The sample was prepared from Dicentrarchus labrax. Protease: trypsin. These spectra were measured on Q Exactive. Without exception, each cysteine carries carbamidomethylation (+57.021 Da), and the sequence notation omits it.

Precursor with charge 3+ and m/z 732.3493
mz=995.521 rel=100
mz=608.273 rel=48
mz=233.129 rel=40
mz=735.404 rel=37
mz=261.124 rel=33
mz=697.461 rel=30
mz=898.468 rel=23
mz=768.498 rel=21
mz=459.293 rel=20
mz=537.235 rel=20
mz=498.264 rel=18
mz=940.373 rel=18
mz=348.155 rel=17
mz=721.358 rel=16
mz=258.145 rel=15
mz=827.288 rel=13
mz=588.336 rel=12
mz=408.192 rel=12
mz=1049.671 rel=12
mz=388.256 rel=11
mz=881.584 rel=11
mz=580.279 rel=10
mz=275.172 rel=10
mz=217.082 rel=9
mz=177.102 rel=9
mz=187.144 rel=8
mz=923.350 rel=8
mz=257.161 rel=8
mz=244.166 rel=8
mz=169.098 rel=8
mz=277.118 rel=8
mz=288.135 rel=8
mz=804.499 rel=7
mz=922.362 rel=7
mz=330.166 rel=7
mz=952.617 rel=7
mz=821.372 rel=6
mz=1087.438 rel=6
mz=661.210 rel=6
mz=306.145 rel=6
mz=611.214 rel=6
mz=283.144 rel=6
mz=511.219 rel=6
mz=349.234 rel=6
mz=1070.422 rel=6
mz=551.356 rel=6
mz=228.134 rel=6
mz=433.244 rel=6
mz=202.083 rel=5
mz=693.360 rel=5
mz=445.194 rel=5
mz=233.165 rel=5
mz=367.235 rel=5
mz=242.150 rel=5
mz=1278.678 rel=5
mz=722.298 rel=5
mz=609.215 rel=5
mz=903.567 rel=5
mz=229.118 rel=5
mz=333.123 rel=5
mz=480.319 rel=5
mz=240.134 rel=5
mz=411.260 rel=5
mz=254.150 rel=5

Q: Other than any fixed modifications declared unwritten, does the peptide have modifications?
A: No modifications to list.

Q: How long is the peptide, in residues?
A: 18 residues long.

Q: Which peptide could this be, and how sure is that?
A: MSNYDTDLFIPYFEAIQK 0.99

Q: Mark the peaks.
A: {"y2 +QK": 275.172, "y3 +I": 388.256, "y4 +A": 459.293, "y5 +E": 588.336, "y6 +F": 735.404, "y7 +Y": 898.468, "y8 +P": 995.521, "y8 2+": 498.264, "b3 +MSN": 333.123, "b5 +YD": 611.214, "b7 +TD": 827.288, "b8 +L": 940.373, "b9 +F": 1087.438, "y2-H2O": 257.161, "y2-NH3": 258.145, "b8-H2O": 922.362, "b8-NH3": 923.350, "b9-NH3": 1070.422, "internal TDL": 330.166, "internal FEA": 348.155, "internal PYF": 408.192, "internal DTDL": 445.194, "internal YFEA": 511.219, "internal PYFE": 537.235, "internal PYFEA": 608.273, "internal PYFEAI": 721.358}

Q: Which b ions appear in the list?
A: b3, b5, b7, b8 and b9.